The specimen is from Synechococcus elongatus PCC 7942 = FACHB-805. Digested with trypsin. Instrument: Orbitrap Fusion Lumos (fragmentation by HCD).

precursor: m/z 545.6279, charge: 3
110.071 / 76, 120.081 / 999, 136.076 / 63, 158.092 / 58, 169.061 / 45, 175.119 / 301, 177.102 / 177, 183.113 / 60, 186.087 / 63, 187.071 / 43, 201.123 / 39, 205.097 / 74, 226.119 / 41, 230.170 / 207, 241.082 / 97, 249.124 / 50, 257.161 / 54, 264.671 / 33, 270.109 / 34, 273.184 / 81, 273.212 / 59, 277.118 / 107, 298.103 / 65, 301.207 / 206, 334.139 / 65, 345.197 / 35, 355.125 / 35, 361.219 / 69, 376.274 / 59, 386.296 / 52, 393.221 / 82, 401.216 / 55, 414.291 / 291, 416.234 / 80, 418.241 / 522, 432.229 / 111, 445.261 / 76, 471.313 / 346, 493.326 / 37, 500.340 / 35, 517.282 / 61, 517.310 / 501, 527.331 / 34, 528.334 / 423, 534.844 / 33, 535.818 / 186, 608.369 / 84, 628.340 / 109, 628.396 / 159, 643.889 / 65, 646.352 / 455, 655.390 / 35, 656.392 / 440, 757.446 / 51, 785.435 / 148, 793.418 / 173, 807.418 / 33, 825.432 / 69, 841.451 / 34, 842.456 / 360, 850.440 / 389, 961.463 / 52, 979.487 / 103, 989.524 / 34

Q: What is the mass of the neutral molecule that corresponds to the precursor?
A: M = (m/z − 1.00728) × 3 = 1633.862 Da.

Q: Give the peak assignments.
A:
175.119 y1 +R
361.219 y3 +SV
418.241 y4 +G
517.310 y5 +V
646.352 y6 +E
793.418 y7 +F
850.440 y8 +G
979.487 y9 +E
301.207 b1 +[TMT6plex]-A
414.291 b2 +L
471.313 b3 +G
528.334 b4 +G
656.392 b5 +Q
785.435 b6 +E
842.456 b7 +G
989.524 b8 +F
158.092 y1-NH3
257.161 y2-NH3
401.216 y4-NH3
628.340 y6-H2O
825.432 b7-NH3
273.212 a1
386.296 a2
500.340 a4
628.396 a5
757.446 a6
169.061 internal EG-H2O
177.102 internal GF-CO
186.087 internal GQ
187.071 internal EG
205.097 internal GF
249.124 internal FE-CO
277.118 internal FE
334.139 internal EGF
120.081 immonium F
230.170 whole tag

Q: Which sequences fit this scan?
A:
1. [TMT6plex]-ALGGQEGFEVGSVR (0.99)

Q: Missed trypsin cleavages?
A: There are none.

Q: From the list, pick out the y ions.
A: y1, y3, y4, y5, y6, y7, y8 and y9.

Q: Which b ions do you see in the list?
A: b1, b2, b3, b4, b5, b6, b7 and b8.

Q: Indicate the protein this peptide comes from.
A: Dihydrolipoyl dehydrogenase (Synpcc7942_1198, Q31NZ1), residues 380 to 393; the same sequence is also encoded elsewhere (other genes: 2).